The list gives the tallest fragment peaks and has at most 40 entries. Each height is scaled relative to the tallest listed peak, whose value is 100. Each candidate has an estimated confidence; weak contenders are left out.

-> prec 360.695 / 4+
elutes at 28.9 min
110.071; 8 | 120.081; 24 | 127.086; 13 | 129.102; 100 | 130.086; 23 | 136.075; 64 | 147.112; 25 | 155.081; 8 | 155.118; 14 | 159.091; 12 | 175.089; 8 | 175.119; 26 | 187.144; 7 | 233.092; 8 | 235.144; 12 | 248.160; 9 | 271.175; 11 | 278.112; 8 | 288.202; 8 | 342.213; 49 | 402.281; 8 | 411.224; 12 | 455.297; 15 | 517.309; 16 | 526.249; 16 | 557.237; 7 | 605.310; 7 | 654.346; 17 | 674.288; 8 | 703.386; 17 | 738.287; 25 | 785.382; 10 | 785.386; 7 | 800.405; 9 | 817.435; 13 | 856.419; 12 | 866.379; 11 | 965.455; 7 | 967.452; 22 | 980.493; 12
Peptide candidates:
1. KAAALEAMKDYTK (99%)
PTMs: none; Molecular formula: C63H106N16O20S; Calculated monoisotopic mass: 1438.7490 Da; Share of listed intensity explained: 57%; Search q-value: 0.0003; From protein: Stress-induced-phosphoprotein 1 (STIP1, P31948); Organism: Homo sapiens; Observed mass: 1438.751 Da; Order taken from the database: K1-A3
Matched peaks:
b3-H2O^2+ 127.09
y1-H2O 129.10
y1-NH3 130.09
imm(Y) 136.08
y1 147.11
y2 248.16
b3 271.18
b4 342.21
y3 411.22
b5 455.30
y4 526.25
y5 654.35
y6 785.39
y7 856.42
y8-H2O 967.45

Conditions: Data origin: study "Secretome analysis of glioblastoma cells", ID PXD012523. The sample was prepared from Homo sapiens. The study asks which proteins glioblastoma cells secrete under hypoxia in a PERK-dependent way. Conditioned serum-free media from LN308 cells were collected after 72 h under hypoxia or normoxia, with or without the PERK inhibitor GSK2606414, and analysed by label-free shotgun proteomics. The sample: strain: LN308 glioblastoma cell line; material: conditioned medium (secretome); medium: serum-free DMEM; extract: ethanol-precipitated proteins, tryptic digest. The peptides come from proteins digested with trypsin. What were the spectra measured on? Q Exactive.